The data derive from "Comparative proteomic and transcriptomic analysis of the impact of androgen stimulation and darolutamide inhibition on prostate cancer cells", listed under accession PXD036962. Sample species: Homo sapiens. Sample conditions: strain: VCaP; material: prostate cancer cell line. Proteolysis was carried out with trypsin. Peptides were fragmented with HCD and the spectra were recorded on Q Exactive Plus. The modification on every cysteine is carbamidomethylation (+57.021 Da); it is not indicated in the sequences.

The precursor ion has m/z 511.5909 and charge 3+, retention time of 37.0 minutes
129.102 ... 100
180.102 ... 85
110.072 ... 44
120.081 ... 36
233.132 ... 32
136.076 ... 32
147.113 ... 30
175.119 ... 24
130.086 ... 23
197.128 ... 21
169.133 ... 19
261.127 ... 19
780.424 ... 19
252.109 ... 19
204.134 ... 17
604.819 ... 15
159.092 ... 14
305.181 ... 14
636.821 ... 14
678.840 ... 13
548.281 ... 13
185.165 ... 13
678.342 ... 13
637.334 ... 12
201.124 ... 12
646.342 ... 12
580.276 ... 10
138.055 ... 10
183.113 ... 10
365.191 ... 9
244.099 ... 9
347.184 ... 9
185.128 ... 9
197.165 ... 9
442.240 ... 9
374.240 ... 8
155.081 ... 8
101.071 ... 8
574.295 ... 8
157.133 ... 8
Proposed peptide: IM(ox)IAM(ox)LDRDHTGK (secure)
Chemical formula: C63H109N19O21S2 | Precursor error: +1.4 ppm | Backbone bonds with an ion: 6 of 12 | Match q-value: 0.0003 | Taxon: Homo sapiens | Measured neutral mass: 1531.751 Da | Order not shown by the fragments: I1-M2, A4-D9
Annotated peaks:
129.102 ... 100 "y1-H2O"
180.102 ... 85 "?"
110.072 ... 44 "imm H"
120.081 ... 36 "?"
233.132 ... 32 "a2"
136.076 ... 32 "?"
147.113 ... 30 "y1"
175.119 ... 24 "?"
130.086 ... 23 "y1-NH3"
197.128 ... 21 "b2-CH4SO"
169.133 ... 19 "?"
261.127 ... 19 "b2"
780.424 ... 19 "?"
252.109 ... 19 "?"
204.134 ... 17 "y2"
604.819 ... 15 "y11-CH4SO 2+"
159.092 ... 14 "?"
305.181 ... 14 "y3"
636.821 ... 14 "y11 2+"
678.840 ... 13 "?"
548.281 ... 13 "y10-CH4SO 2+"
185.165 ... 13 "?"
678.342 ... 13 "?"
637.334 ... 12 "?"
201.124 ... 12 "?"
646.342 ... 12 "?"
580.276 ... 10 "y10 2+"
138.055 ... 10 "?"
183.113 ... 10 "?"
365.191 ... 9 "?"
244.099 ... 9 "?"
347.184 ... 9 "?"
185.128 ... 9 "?"
197.165 ... 9 "?"
442.240 ... 9 "y4"
374.240 ... 8 "?"
155.081 ... 8 "?"
101.071 ... 8 "?"
574.295 ... 8 "?"
157.133 ... 8 "?"